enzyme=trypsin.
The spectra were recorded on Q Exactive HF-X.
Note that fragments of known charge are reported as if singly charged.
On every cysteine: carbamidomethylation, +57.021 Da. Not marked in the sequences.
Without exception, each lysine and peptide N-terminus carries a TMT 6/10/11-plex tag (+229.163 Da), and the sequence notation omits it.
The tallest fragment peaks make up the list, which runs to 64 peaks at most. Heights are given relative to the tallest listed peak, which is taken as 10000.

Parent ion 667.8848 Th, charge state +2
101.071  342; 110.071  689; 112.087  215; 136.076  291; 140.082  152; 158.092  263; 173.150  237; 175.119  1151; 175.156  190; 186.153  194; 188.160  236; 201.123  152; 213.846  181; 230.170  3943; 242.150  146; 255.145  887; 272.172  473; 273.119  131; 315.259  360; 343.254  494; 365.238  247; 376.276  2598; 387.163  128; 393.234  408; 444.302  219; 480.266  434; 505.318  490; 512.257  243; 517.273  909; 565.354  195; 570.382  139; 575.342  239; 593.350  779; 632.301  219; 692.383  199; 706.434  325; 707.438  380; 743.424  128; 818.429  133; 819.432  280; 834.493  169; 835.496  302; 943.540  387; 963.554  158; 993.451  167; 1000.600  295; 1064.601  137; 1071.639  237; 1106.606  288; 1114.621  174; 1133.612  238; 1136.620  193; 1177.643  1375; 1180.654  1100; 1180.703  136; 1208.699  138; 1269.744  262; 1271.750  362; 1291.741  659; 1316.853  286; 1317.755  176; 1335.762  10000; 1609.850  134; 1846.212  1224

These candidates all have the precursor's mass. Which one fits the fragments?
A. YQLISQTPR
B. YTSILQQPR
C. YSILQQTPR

C = YSILQQTPR. The matched b and y ions number 4 for A, 3 for B and 7 for C.

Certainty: confident
Ions assigned: 101.071 (Q immonium), 112.087 (R-NH3 immonium), 136.076 (Y immonium), 158.092 (y1-NH3), 175.119 (y1), 230.170 (intact tag), 255.145 (y2-NH3), 272.172 (y2), 365.238 (a1), 393.234 (b1), 480.266 (b2), 565.354 (a3), 575.342 (b3-H2O), 593.350 (b3), 706.434 (b4), 834.493 (b5)